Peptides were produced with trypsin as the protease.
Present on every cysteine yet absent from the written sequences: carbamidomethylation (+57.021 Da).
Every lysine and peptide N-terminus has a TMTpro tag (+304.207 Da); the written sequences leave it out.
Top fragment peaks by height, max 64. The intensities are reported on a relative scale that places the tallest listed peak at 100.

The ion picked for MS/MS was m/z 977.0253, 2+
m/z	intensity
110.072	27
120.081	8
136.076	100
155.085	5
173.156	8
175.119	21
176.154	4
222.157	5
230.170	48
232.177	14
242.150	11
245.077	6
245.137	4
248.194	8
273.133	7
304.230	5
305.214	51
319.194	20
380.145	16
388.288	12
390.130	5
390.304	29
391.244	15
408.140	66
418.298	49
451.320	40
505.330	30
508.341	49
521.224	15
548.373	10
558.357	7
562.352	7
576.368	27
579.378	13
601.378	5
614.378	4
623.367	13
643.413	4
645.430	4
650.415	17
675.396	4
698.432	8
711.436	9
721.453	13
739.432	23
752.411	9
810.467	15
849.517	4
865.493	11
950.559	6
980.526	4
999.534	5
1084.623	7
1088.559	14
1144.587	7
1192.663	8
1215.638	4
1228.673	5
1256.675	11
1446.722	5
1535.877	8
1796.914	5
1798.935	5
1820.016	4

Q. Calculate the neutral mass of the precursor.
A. 1952.036 Da. Working: subtract the proton mass 1.00728 from the m/z, then multiply by 2.

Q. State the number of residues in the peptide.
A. 12 residues in total.

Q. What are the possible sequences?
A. LSAYAYDIEDGK
Reliability: confident, 99%
Competing matches: none close

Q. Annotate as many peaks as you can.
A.
ion	m/z
Y immonium	136.08
intact tag	305.21
b(1)	418.30
y(2)	508.34
y(1)	451.32
b(2)	505.33
a(1)	390.30
b(3)	576.37
b(4)	739.43
b(5)	810.47
int(YDIE)	521.22
b(7)	1088.56
y(3)	623.37
y(5)	865.49
a(3)	548.37
y(4)	752.41
a(4)	711.44
b(3)-H2O	558.36
int(ED)	245.08
y(6)	980.53

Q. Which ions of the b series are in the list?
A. b1, b2, b3, b4, b5 and b7.

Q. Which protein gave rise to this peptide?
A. [F-actin]-monooxygenase MICAL3 (MICAL3, Q7RTP6), residues 800 to 811.

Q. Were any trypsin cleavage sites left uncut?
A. The peptide contains none.